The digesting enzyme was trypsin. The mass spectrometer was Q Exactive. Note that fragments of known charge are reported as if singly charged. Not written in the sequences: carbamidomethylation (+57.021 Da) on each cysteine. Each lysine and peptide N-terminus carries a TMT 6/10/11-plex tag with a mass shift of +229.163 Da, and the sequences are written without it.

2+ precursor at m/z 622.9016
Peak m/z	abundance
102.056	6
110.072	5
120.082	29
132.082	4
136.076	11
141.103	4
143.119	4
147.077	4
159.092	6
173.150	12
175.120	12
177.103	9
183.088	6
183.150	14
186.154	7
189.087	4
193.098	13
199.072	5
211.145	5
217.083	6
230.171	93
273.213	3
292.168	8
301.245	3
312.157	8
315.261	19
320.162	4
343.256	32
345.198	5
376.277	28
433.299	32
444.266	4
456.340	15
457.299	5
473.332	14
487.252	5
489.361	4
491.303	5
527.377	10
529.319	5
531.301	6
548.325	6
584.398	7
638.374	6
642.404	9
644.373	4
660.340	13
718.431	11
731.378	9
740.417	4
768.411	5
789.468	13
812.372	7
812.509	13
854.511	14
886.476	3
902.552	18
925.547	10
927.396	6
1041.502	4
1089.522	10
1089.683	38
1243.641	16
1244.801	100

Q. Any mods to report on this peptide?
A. No, none to report.

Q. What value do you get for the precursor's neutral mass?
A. Neutral mass: 1243.789 Da; formula: (m/z − 1.00728) × 2.

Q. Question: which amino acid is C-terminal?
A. Lysine (K).

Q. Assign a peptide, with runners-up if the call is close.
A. ILAGLDGK, probability 0.99

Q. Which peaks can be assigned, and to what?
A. 1244.801 (p), 230.171 (tag ion), 433.299 (y2), 343.256 (b1), 376.277 (y1), 315.261 (a1), 902.552 (y7), 456.340 (b2), 812.509 (b6), 789.468 (y6), 718.431 (y5), 527.377 (b3), 584.398 (b4), 548.325 (y3), 531.301 (y3-NH3)